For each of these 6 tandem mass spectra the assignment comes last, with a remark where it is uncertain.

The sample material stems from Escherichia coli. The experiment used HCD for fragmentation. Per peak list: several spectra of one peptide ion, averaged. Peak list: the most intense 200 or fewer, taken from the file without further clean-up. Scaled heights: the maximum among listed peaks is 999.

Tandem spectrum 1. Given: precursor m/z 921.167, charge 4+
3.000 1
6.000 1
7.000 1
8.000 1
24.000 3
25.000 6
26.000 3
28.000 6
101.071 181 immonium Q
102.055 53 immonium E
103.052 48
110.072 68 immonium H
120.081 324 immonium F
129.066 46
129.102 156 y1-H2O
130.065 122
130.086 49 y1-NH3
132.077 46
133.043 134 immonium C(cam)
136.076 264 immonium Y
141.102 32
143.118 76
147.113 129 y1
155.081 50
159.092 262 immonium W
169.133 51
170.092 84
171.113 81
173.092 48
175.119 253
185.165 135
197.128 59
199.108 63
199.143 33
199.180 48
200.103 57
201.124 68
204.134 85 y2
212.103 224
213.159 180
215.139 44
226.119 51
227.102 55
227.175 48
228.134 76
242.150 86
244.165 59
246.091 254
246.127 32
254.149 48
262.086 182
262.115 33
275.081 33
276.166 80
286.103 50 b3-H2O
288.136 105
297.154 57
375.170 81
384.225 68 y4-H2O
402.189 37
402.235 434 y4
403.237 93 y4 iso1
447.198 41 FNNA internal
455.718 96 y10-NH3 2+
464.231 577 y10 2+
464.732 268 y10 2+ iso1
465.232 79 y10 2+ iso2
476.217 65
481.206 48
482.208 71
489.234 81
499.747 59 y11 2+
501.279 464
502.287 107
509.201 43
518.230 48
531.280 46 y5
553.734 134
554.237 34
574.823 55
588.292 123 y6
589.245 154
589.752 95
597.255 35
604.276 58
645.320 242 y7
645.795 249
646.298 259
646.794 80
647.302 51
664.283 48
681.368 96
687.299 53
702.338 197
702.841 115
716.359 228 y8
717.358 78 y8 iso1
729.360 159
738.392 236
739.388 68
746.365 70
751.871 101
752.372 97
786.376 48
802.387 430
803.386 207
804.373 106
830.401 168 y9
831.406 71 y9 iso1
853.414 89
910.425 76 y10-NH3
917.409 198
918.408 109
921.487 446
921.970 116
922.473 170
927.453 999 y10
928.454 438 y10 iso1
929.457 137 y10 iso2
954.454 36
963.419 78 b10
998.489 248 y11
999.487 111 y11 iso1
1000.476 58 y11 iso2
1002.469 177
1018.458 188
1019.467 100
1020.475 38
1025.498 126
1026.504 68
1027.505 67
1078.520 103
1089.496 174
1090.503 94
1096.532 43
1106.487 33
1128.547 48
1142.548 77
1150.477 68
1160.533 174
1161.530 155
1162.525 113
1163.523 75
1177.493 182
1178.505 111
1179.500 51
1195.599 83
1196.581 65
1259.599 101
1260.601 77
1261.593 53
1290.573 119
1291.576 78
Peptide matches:
#1 SSEGGVFNNAAQVWN(+0.98)HTFYWNC(+57.02)LAPNAGGEPTGK [tentative]
#2 SSEGGVFNNAAQVWNHTFYWN(+0.98)C(+57.02)LAPNAGGEPTGK [doubtful]
#3 SSEGGVFNN(+0.98)AAQVWNHTFYWNC(+57.02)LAPNAGGEPTGK [doubtful]
#4 SSEGGVFN(+0.98)NAAQVWNHTFYWNC(+57.02)LAPNAGGEPTGK [doubtful]
Too few site-determining ions to place the modification firmly.
Source protein: Superoxide dismutase [Fe] (sodB, P0AGD3)

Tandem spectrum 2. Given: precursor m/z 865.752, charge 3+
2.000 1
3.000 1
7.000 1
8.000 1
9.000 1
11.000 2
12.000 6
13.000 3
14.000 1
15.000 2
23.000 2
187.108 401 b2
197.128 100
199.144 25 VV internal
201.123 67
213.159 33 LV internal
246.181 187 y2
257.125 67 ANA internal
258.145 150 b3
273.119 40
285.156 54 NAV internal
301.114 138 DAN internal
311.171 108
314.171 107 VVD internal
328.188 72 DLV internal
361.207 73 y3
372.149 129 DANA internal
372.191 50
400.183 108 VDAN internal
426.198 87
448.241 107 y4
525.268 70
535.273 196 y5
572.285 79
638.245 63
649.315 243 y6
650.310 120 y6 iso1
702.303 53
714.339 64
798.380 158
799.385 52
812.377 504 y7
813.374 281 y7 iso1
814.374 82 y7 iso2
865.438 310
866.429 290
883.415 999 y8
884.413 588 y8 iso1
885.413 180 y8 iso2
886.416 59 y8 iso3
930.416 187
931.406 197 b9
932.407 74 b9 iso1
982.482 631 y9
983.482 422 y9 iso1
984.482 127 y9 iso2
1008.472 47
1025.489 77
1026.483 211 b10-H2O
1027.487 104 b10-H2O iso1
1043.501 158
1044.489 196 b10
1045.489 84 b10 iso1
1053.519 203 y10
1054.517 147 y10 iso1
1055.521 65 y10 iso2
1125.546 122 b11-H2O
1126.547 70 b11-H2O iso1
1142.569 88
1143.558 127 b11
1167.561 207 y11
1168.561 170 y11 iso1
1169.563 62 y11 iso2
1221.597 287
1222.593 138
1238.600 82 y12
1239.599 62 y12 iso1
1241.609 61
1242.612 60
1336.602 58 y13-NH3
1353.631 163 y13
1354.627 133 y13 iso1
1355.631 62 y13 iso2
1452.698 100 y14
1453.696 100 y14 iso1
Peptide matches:
#1 SVAN(+0.98)SQDIDLVVDANAVAYNSSDVK [fairly confident]
Matched intensity: 77%; Source protein: Chaperone protein Skp (skp, P0AEU7)

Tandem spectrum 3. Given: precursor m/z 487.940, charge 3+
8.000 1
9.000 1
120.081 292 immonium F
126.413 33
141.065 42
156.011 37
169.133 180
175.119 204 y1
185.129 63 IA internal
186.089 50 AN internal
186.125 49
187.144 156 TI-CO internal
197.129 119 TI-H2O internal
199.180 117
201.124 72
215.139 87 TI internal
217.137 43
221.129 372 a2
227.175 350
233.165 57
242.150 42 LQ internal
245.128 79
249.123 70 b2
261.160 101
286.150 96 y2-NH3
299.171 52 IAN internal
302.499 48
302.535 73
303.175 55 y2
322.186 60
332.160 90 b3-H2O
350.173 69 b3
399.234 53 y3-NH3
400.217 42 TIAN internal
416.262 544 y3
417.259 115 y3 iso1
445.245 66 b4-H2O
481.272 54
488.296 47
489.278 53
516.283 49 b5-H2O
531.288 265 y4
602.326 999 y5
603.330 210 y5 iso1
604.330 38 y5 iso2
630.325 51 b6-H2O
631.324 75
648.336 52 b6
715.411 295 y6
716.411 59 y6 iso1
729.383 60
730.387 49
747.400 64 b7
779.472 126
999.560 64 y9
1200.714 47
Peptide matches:
#1 TFTIANVIADLQR [confident]
Matched intensity: 72%; Source protein: UvrABC system protein B (uvrB, P0A8F8)

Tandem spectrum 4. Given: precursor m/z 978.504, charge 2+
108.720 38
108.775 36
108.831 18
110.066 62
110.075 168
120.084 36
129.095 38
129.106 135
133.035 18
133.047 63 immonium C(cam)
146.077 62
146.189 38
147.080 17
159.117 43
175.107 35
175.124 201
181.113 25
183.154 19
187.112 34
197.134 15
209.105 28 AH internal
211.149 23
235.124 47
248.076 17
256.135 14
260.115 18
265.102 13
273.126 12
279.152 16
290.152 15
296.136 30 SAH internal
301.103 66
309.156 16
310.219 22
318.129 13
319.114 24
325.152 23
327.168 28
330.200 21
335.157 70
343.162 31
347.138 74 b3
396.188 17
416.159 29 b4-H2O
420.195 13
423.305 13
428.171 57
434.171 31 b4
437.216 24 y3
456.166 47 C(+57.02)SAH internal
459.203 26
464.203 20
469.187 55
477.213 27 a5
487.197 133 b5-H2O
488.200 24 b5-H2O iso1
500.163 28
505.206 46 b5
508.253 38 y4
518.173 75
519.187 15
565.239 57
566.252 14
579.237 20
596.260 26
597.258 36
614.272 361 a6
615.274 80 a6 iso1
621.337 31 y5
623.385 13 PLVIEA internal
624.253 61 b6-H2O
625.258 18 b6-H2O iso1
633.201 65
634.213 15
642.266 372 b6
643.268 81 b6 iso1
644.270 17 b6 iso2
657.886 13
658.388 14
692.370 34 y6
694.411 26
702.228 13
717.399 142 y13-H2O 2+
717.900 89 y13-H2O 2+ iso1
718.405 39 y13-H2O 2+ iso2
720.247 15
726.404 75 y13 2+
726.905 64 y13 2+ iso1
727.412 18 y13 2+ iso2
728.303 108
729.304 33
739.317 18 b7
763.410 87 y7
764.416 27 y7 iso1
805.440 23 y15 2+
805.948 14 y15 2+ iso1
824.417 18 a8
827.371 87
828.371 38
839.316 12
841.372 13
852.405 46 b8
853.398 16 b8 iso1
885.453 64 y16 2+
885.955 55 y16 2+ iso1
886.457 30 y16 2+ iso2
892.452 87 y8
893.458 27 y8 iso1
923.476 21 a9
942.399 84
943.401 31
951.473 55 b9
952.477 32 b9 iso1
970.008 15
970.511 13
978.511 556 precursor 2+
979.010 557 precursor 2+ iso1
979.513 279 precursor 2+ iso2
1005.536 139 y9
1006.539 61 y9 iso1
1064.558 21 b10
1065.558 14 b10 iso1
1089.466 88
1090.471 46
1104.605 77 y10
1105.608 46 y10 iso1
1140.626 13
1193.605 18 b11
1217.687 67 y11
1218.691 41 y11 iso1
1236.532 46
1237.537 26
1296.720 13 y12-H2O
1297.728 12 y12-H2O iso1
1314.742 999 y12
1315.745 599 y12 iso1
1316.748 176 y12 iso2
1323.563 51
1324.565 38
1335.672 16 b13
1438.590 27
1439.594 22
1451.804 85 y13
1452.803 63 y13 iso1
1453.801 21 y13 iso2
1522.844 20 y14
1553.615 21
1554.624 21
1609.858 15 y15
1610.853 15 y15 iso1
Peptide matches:
#1 SVC(+57.02)SAHPLVIEAALAFDR [confident]
Matched intensity: 69%; Source protein: D-tagatose-1,6-bisphosphate aldolase subunit GatZ (gatZ, P0C8J8)

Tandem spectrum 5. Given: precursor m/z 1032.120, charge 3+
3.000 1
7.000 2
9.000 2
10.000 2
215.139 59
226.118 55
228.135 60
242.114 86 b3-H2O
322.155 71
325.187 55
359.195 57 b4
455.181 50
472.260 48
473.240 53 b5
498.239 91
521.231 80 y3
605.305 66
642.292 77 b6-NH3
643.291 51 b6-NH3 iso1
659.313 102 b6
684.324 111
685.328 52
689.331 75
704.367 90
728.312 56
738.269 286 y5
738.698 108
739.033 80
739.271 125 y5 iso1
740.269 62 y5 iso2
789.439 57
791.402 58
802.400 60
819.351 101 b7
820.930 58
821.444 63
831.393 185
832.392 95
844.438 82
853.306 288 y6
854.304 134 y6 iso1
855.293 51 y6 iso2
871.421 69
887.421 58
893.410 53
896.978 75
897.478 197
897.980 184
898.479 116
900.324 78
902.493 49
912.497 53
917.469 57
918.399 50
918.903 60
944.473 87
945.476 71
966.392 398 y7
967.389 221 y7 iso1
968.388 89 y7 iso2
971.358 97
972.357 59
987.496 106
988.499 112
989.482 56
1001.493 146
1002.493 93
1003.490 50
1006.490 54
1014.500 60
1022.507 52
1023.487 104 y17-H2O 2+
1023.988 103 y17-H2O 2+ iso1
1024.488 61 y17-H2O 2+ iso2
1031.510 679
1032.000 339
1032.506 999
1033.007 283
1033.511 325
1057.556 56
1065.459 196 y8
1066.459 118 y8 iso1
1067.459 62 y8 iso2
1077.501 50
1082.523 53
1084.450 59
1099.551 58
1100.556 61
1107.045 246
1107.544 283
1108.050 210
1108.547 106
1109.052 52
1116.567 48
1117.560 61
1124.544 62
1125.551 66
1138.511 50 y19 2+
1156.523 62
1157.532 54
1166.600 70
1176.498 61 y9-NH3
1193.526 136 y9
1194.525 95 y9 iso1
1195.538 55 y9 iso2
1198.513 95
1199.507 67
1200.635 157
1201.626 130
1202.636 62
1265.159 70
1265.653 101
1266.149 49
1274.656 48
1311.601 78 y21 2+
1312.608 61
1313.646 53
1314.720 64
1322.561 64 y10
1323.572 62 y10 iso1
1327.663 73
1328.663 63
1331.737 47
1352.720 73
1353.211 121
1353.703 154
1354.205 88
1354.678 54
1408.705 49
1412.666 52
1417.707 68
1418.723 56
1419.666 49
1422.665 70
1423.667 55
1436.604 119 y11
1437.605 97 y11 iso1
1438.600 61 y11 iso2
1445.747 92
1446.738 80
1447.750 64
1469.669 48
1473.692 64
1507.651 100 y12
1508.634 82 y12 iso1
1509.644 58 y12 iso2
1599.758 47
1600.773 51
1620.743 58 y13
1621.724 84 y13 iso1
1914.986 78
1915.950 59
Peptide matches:
#1 TSAVNWC(+57.02)PN(+0.98)DQTVLANEQVIDGC(+57.02)C(+57.02)WR [fairly confident]
#2 TSAVNWC(+57.02)PNDQTVLAN(+0.98)EQVIDGC(+57.02)C(+57.02)WR [doubtful]
Too few site-determining ions to place the modification firmly.
Matched intensity: 28%; Source protein: Leucine--tRNA ligase (leuS, P07813)

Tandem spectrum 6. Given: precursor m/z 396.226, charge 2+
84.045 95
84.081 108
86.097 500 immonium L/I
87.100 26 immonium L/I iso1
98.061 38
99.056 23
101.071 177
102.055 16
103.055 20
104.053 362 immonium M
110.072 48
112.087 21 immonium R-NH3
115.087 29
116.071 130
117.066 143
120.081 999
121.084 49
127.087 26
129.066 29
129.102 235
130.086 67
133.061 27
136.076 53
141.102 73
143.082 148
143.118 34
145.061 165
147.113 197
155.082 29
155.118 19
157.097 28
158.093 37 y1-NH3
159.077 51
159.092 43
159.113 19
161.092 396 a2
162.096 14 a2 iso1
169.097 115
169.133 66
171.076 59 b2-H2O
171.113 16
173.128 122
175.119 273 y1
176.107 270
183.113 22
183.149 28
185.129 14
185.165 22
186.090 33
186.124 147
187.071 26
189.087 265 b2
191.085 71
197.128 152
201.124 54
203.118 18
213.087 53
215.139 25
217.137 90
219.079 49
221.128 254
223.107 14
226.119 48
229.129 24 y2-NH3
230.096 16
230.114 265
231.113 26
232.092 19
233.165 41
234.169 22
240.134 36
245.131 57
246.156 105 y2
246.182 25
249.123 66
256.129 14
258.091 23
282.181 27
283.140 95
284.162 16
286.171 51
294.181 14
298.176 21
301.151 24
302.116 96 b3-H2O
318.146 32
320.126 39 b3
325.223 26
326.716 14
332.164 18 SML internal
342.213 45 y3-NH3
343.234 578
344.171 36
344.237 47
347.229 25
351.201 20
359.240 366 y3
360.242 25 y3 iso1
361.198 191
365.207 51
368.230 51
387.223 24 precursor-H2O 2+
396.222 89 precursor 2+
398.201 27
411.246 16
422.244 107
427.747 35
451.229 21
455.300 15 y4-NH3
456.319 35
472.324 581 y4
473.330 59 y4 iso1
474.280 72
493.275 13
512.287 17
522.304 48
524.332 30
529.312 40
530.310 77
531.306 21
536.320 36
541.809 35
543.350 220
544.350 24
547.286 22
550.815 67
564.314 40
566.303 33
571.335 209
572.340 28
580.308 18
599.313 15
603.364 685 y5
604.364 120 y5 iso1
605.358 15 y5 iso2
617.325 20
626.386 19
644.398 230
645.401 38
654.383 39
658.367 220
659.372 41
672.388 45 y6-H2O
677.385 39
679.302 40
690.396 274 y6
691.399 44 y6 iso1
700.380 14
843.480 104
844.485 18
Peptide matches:
#1 TSMLLAR [confident]
Matched intensity: 34%; Source protein: Ribonucleoside-diphosphate reductase 2 subunit alpha (nrdE, P39452)